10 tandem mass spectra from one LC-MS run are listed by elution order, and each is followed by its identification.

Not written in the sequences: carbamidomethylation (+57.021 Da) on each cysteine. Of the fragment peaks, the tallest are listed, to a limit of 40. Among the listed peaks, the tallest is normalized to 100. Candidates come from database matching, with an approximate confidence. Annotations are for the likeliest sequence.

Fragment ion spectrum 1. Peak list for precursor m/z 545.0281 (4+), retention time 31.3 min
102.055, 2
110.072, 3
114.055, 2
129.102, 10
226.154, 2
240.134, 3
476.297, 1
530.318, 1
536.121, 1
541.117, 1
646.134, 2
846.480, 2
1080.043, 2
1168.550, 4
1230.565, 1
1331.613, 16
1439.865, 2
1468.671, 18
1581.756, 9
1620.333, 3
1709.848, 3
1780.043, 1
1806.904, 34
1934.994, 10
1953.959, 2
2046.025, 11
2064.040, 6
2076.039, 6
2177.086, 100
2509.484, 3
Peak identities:
y1-H2O	102.055
immonium H	110.072
b1	114.055
internal-KP	226.154
internal-PKLH	476.297
b7	846.480
y10	1168.550
y11	1331.613
y12	1468.671
y13	1581.756
y14	1709.848
y15	1806.904
y16	1934.994
b16-NH3	1953.959
y17-H2O	2046.025
y17	2064.040
p	2177.086
Best match: [Acetyl]-AEKPKLHYFNARGRMEST
Match probability: 90%
Other candidates: n/a
Share of listed intensity explained: 86%; Neutral mass: 2176.083 Da

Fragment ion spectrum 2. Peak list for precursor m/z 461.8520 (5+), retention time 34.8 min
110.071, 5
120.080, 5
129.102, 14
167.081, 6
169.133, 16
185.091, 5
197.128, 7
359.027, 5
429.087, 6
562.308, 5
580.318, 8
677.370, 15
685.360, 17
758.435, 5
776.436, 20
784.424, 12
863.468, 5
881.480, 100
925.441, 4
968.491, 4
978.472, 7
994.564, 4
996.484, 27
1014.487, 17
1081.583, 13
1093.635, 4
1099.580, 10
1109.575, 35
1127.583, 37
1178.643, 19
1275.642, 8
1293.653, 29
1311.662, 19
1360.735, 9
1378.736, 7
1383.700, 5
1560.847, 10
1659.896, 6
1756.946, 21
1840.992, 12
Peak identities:
immonium H	110.071
immonium F	120.080
internal-PS-H2O	167.081
internal-PV-CO	169.133
internal-PS	185.091
internal-PV	197.128
y7	685.360
y8	784.424
y9-H2O	863.468
y9	881.480
b8-H2O	925.441
y10	994.564
b9-H2O	996.484
b9	1014.487
y11	1081.583
a10	1099.580
b10-H2O	1109.575
b10	1127.583
y12	1178.643
b12-H2O	1293.653
b12	1311.662
b16-H2O	1659.896
Best match: EKKEGHFSALPSLPVGSHAKVS
Match probability: 90%
Other candidates: n/a
Share of listed intensity explained: 70%; Neutral mass: 2304.224 Da

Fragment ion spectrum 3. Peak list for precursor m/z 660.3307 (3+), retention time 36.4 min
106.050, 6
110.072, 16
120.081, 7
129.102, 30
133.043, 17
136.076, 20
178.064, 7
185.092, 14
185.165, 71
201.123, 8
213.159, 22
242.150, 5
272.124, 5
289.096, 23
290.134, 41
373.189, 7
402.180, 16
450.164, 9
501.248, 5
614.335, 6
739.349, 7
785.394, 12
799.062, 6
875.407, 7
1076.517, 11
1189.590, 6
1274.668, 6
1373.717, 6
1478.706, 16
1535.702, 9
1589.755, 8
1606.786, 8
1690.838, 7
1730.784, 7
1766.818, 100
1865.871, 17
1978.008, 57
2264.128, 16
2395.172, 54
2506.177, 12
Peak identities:
y1	106.050
immonium C(cam)	133.043
immonium Y	136.076
internal-PS	185.092
a2	185.165
b2	213.159
internal-QL	242.150
y3-H2O	272.124
internal-CQ	289.096
y3	290.134
b3	373.189
internal-CQL	402.180
y4	450.164
b4	501.248
b5	614.335
y15-NH3 2+	875.407
y14-NH3	1589.755
y14	1606.786
y15	1766.818
y16	1865.871
Best match: LVCQLYQGKKPDVCPSS
Match probability: 99%
Other candidates: n/a
Share of listed intensity explained: 58%; Neutral mass: 1977.970 Da

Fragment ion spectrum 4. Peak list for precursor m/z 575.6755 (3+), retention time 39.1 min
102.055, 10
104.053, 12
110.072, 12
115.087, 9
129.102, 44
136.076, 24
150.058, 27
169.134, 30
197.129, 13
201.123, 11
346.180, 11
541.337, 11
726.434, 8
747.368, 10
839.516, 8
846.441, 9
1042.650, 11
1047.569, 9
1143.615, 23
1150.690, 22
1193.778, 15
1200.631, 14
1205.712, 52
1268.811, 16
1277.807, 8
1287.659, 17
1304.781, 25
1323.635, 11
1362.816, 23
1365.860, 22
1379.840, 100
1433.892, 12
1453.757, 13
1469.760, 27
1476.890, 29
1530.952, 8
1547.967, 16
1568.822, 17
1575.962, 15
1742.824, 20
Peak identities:
immonium M	104.053
y1	150.058
y3	346.180
b5	541.337
b13-NH3	1362.816
b13	1379.840
b14	1476.890
a15	1547.967
b15	1575.962
Best match: ADLKLLAKKAQAQPVM
Match probability: 90%
Other candidates: n/a
Share of listed intensity explained: 31%; Neutral mass: 1724.005 Da

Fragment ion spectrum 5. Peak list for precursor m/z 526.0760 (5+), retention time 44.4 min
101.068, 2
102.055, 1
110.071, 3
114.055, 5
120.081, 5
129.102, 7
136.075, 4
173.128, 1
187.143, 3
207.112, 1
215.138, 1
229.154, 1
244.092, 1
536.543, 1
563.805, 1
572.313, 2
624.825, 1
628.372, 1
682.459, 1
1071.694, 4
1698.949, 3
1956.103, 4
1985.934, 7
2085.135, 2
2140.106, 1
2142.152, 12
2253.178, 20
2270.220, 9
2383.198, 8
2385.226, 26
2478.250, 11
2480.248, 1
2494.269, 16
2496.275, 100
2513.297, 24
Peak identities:
immonium E	102.055
b1	114.055
internal-QD	244.092
y8	1071.694
y13	1698.949
y15	1956.103
y16	2085.135
y17	2142.152
y18-NH3	2253.178
y18	2270.220
y19	2385.226
b20-NH3	2478.250
y20-NH3	2496.275
y20	2513.297
Best match: [Acetyl]-AQDQGEKENPMRELRIRKLCL
Match probability: 90%
Other candidates: n/a
Share of listed intensity explained: 76%; Neutral mass: 2625.344 Da

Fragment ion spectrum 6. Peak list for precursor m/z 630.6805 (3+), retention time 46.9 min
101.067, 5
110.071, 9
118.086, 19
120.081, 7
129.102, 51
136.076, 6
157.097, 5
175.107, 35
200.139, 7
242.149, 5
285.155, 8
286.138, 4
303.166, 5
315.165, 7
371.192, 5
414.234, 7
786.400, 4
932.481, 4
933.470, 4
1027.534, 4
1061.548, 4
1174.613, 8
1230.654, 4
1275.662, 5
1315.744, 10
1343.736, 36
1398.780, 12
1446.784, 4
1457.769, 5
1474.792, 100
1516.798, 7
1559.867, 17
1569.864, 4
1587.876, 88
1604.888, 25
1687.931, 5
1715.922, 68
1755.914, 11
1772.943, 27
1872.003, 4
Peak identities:
y1	118.086
immonium F	120.081
y2-H2O	157.097
y2	175.107
b2	200.139
internal-LQ	242.149
y3-H2O	285.155
y3-NH3	286.138
y3	303.166
b3	315.165
b4	414.234
b9	932.481
b12	1230.654
a13	1315.744
b13	1343.736
a14	1446.784
b14	1474.792
a15	1559.867
b15-H2O	1569.864
b15	1587.876
a16	1687.931
b16	1715.922
b17-NH3	1755.914
b17	1772.943
Best match: AKDVKFGADARALMLQGV
Match probability: 99%
Other candidates: n/a
Share of listed intensity explained: 76%; Neutral mass: 1889.020 Da

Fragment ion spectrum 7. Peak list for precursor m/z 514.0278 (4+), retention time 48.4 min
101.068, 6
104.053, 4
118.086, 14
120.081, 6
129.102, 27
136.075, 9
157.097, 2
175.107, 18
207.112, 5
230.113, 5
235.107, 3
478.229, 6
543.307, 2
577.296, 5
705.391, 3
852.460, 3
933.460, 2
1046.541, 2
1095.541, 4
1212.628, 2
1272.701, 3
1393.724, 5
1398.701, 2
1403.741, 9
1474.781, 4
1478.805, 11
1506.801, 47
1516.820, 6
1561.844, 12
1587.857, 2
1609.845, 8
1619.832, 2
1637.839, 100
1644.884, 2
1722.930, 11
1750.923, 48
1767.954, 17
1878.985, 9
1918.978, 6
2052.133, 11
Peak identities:
immonium M	104.053
y1	118.086
immonium F	120.081
immonium Y	136.075
y2-H2O	157.097
y2	175.107
a2	207.112
b2	235.107
b4	478.229
b5	577.296
b6	705.391
b7	852.460
b10	1095.541
b13	1393.724
a14	1478.805
b14	1506.801
a15	1609.845
b15-H2O	1619.832
b15	1637.839
a16	1722.930
b16	1750.923
b17	1878.985
b18-NH3	1918.978
Best match: YAKDVKFGADARALMLQGV
Match probability: 99%
Other candidates: n/a
Share of listed intensity explained: 74%; Neutral mass: 2052.082 Da

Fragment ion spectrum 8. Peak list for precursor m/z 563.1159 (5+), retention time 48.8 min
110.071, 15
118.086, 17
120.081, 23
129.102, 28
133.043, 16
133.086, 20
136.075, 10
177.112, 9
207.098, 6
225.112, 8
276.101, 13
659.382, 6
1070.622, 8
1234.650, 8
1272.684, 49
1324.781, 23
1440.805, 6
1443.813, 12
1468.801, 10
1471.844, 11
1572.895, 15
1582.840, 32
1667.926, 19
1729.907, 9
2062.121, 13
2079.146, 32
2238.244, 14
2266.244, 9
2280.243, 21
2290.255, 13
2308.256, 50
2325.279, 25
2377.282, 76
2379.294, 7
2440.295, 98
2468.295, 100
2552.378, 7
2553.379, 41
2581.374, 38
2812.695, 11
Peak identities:
immonium H	110.071
y1	118.086
immonium F	120.081
immonium C(cam)	133.043
b21 2+	1234.650
b11	1272.684
a13	1440.805
b13	1468.801
b14	1582.840
b15	1729.907
b20-H2O	2290.255
b20	2308.256
a21	2440.295
b21	2468.295
a22	2553.379
b22	2581.374
Best match: SDLHAHKLRVDPVNFKLLSHCLLV
Match probability: 90%
Other candidates: n/a
Share of listed intensity explained: 56%; Neutral mass: 2810.543 Da

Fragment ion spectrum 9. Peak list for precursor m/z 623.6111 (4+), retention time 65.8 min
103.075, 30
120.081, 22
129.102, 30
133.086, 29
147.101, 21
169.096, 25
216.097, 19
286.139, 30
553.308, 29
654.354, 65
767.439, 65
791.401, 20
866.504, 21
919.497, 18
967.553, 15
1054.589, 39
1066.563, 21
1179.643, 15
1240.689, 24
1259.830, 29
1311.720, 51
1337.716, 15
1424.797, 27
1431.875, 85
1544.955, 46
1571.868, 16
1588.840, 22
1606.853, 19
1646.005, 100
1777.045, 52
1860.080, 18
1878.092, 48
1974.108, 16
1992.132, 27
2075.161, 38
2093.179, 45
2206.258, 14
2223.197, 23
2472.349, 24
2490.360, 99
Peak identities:
immonium F	120.081
internal-TN	216.097
b3	286.139
y10	1259.830
y12	1431.875
y13	1544.955
y14	1646.005
y15	1777.045
y16-H2O	1860.080
y16	1878.092
y17-H2O	1974.108
y17	1992.132
y18-H2O	2075.161
y18	2093.179
y19	2206.258
Best match: GDIITNTMTLGDIVFKRISKRI
Match probability: 90%
Other candidates: n/a
Share of listed intensity explained: 44%; Neutral mass: 2490.415 Da

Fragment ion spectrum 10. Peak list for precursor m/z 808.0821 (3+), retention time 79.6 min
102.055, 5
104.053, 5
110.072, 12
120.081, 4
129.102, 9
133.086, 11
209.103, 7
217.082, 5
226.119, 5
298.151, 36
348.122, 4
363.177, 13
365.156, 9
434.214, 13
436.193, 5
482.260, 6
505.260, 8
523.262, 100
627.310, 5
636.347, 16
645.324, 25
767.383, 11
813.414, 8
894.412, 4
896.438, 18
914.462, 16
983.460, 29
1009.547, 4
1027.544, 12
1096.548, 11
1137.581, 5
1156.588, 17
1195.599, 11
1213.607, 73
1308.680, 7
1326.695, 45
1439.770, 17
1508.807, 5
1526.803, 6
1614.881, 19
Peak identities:
immonium E	102.055
immonium M	104.053
immonium H	110.072
internal-HA	209.103
internal-SE	217.082
internal-PQ	226.119
y3	298.151
internal-SEM	348.122
b6-NH3 2+	363.177
internal-PQHA	434.214
b4	482.260
y5	523.262
b5-H2O	627.310
y6	636.347
b5	645.324
y7	767.383
b7	813.414
b8	914.462
y9	983.460
b9	1027.544
y10	1096.548
b10	1156.588
b11-H2O	1195.599
b11	1213.607
b12-H2O	1308.680
b12	1326.695
b13	1439.770
b14	1526.803
Best match: [Gln->pyro-Glu]-QLEKYPATLEGLLSEMLPQHAA
Match probability: 99%
Other candidates: n/a
Share of listed intensity explained: 84%; Neutral mass: 2421.224 Da

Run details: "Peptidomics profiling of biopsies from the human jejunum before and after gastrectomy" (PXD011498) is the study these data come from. The origin of the sample is Homo sapiens. Sample details: material: jejunum biopsy tissue; extract: peptides, guanidine HCl homogenate, acetonitrile precipitation, HLB solid phase extraction, reduced and alkylated. The peptides went into the measurement without being digested by a protease. Acquisition was done on Q Exactive.